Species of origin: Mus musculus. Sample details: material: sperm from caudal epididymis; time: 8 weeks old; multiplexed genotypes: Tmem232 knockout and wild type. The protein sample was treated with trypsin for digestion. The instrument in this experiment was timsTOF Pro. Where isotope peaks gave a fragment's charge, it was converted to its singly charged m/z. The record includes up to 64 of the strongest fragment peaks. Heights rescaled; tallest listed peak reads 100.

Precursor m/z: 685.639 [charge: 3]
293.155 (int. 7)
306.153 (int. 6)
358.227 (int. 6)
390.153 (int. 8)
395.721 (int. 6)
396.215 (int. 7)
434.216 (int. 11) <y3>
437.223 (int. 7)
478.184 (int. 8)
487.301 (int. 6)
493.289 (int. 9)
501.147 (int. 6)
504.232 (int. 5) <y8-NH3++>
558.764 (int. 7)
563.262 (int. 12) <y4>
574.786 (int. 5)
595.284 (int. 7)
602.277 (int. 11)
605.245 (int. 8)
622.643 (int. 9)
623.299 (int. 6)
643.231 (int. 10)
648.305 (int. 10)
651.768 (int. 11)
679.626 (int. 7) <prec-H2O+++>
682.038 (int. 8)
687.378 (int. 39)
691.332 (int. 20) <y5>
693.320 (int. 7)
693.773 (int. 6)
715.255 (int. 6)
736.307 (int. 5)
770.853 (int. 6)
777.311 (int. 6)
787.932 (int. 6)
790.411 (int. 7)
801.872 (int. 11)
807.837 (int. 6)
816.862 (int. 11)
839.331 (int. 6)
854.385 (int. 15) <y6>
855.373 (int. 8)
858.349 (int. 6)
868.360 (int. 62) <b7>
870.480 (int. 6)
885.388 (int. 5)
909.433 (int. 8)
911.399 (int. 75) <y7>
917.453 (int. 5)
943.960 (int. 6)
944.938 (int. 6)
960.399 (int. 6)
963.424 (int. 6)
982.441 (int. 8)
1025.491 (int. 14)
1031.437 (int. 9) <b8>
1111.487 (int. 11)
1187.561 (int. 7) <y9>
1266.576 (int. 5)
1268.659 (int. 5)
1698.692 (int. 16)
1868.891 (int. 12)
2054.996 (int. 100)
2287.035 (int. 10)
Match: FSHDAYFYLGYQEQMR
Conf.: 90%
Modified residues: none
Intensity explained: 30%
Bonds covered: 7 of 15
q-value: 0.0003
Protein match: Tetratricopeptide repeat protein 38 (Ttc38, A3KMP2)
Species: Mus musculus